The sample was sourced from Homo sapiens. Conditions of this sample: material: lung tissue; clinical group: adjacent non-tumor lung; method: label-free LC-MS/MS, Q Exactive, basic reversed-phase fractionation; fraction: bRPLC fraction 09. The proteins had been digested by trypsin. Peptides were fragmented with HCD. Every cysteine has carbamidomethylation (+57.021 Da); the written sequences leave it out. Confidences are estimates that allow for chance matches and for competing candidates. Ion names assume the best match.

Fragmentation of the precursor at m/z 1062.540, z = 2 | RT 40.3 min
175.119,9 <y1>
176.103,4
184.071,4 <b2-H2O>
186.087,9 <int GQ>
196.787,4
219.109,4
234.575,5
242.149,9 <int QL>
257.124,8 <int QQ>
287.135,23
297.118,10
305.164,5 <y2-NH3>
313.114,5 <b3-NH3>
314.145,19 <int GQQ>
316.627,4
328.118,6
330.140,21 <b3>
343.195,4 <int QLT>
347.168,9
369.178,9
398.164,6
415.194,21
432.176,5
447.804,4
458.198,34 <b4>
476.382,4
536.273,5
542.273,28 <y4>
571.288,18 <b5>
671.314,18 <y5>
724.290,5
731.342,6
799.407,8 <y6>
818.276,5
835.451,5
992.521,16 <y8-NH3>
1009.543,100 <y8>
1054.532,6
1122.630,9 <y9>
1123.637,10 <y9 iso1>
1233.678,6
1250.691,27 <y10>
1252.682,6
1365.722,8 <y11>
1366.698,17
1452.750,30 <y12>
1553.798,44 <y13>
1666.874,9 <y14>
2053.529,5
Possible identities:
- (+43.01)-TGQQLTSDQLPIKEGYFR, probability 0.99
Mods: carbamylation on the N-terminus | Elemental formula: C93H146N26O31 | Theoretical neutral mass: 2123.0647 Da | Cleavages seen: 12 of 17 | Residues whose order the peaks leave open: T1-Q3, P11-I12, G15-F17